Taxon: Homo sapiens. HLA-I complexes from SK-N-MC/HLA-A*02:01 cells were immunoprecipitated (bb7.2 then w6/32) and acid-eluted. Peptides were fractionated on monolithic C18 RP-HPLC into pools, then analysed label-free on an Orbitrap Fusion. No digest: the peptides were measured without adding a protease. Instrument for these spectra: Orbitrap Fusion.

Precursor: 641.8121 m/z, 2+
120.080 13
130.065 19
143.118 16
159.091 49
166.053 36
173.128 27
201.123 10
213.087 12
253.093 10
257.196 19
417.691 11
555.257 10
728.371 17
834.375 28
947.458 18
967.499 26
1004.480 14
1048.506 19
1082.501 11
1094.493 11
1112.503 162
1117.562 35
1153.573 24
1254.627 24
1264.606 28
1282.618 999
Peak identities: {"y1": 166.05, "y10": 1112.50, "b10": 1004.48, "b11": 1117.56, "y10-CH4SO": 1048.51, "y10-H2O": 1094.49, "a2": 143.12, "precursor": 1282.62}
Proposed peptide: GLPDLGHAQDLM(+15.99)
Confidence: strong
Mods: oxidation on M12
Molecular formula: C54H87N15O19S
Precursor mass error: +5.7 ppm
Backbone bonds with an ion: 3 of 11
Organism: Homo sapiens
Order not shown by the fragments: G1-L2, P3-D10